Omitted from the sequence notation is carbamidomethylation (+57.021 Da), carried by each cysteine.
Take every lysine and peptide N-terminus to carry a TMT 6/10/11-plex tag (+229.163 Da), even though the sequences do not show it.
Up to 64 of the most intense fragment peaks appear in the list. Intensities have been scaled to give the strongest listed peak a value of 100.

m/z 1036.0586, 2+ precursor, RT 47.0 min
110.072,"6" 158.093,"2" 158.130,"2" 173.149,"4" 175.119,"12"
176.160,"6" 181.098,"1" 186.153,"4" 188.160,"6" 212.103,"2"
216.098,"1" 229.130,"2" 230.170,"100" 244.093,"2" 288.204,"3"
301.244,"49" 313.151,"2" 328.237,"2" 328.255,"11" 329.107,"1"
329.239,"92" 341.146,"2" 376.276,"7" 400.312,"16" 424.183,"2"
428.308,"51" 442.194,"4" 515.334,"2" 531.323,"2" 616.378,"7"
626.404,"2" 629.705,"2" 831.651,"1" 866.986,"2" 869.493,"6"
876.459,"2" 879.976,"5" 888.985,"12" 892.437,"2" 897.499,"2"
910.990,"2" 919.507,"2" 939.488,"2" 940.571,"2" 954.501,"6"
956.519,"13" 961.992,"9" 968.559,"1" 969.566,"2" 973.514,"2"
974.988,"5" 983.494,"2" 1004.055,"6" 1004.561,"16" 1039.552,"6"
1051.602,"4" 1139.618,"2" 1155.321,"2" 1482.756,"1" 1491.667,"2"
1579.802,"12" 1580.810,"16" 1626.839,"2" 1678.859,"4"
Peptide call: VVPTNEVM[Oxidation]PGGETLNLR, probability 0.99
Chemical formula: C86[13C]4H152N23[15N]O29S; Calculated mass: 2070.0982 Da; Cleavages seen: 10 of 16; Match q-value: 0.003; From protein: Intermembrane lipid transfer protein VPS13A (Vps13a, Q5H8C4); Protein's organism: Mus musculus; Precursor neutral mass: 2070.103 Da; Residues the ladder does not order: P3-T4, N5-E6, P9-E12, L14-N15
Explained peaks:
158.093	y1-NH3
175.119	y1
212.103	int. PGG
216.098	int. TN
230.170	intact tag
244.093	int. NE
288.204	y2
301.244	a1
313.151	int. PTN
329.239	b1
341.146	int. PGGE
400.312	a2
428.308	b2
442.194	int. PTNE
515.334	y4
616.378	y5
626.404	b4
869.493	b6
939.488	y9-NH3
940.571	a7
956.519	y9
968.559	b7
1004.055	parent-CH4SO 2+
1039.552	y10-CH4SO
1051.602	b8-CH4SO
1482.756	y14-CH4SO
1579.802	y15-CH4SO
1580.810	y15-CH4SO iso1

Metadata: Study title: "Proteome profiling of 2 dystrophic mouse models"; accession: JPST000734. The sample was sourced from Mus musculus. Recorded for this sample: strain: C57BL/6 background; material: tibialis anterior muscle; health: mixed: healthy and Duchenne muscular dystrophy models; time: 16 weeks of age; multiplexed genotypes: wild type, mdx, mdx52 (3 mice each); fraction: IEF fraction 49. Proteolytic enzyme: trypsin. MS/MS on Q Exactive, fragmentation by HCD.